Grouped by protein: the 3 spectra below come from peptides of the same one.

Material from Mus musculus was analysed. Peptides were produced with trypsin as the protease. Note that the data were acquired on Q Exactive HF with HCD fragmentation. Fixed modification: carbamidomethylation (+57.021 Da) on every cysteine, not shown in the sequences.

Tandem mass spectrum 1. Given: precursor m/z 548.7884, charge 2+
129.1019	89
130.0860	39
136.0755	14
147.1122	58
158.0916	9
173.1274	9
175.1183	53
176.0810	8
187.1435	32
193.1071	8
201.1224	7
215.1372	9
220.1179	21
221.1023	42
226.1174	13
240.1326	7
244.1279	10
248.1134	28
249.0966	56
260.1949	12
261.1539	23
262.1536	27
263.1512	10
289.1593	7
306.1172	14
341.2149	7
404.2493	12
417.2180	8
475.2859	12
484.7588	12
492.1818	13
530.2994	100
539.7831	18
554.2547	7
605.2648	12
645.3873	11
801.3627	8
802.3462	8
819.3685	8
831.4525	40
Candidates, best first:
1. QHGEGLAGSLK [0.99]
Assignments:
129.1019: y1-H2O
130.0860: y1-NH3
147.1122: y1
248.1134: b2-H2O
249.0966: b2-NH3
260.1949: y2
306.1172: b3-NH3
404.2493: y4
475.2859: y5
484.7588: y10 2+
492.1818: b5-NH3
539.7831: precursor-H2O 2+
605.2648: b6-NH3
645.3873: y7
819.3685: b9-H2O
831.4525: y9

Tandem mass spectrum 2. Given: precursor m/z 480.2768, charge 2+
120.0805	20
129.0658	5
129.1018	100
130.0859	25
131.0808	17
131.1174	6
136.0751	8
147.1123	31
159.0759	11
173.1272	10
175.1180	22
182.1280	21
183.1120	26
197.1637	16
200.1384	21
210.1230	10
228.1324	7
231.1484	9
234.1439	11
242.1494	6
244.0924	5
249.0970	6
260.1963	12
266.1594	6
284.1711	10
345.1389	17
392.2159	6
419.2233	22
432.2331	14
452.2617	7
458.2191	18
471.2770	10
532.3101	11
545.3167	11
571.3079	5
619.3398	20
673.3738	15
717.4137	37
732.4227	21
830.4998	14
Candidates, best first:
1. QVLSLGGASK [0.99]
Assignments:
129.1018: y1-H2O
130.0859: y1-NH3
147.1123: y1
200.1384: a2
210.1230: b2-H2O
228.1324: b2
234.1439: y2
419.2233: y5
471.2770: precursor-H2O 2+
532.3101: y6
619.3398: y7
732.4227: y8

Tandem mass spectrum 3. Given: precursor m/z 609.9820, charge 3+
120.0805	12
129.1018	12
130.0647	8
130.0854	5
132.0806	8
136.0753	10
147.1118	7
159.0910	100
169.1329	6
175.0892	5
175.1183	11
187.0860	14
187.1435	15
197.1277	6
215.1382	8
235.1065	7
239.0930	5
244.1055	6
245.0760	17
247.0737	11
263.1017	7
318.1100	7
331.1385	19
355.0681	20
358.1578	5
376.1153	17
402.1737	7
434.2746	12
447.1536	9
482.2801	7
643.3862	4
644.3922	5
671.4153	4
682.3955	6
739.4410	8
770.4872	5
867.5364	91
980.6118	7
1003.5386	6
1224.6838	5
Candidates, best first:
1. SGWAAMDEIPVLRPSAK [0.99]
Assignments:
129.1018: y1-H2O
130.0854: y1-NH3
147.1118: y1
159.0910: Imm-W
169.1329: int PV-CO
197.1277: int PV
244.1055: int GW
245.0760: int DE
247.0737: int MD
318.1100: int AMD
331.1385: b3
358.1578: int DEI
376.1153: int MDE
402.1737: b4
434.2746: y8 2+
447.1536: int AMDE
671.4153: y6
770.4872: y7
867.5364: y8
980.6118: y9
1224.6838: y11

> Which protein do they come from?
Protein Jumonji (Jarid2, Q62315).

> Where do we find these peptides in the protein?
QHGEGLAGSLK (47-57), QVLSLGGASK (389-398), SGWAAMDEIPVLRPSAK (547-563).

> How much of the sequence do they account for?
The peptides cover 38 of the 1234 residues, i.e. 3%.